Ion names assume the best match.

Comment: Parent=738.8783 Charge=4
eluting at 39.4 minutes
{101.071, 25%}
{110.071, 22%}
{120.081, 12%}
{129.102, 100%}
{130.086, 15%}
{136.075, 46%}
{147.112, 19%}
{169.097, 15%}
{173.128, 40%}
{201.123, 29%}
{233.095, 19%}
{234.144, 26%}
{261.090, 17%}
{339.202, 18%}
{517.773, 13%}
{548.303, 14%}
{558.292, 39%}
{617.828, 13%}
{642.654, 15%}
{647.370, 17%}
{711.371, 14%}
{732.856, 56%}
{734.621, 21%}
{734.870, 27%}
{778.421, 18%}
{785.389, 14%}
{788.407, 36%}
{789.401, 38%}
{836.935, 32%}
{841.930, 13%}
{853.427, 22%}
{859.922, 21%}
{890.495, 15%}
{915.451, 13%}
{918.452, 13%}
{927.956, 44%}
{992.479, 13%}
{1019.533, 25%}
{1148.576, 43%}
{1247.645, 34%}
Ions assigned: no assignments
Candidate peptides: not identified
Precursor neutral mass: 2951.484 Da

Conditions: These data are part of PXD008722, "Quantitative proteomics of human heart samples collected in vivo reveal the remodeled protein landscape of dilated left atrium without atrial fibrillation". The sample derives from Homo sapiens. Sample conditions: material: right atrium biopsy; clinical group: mitral valve regurgitation; fraction: 3. Peptides were generated by digestion with trypsin. How were the spectra acquired? On Q Exactive, using HCD.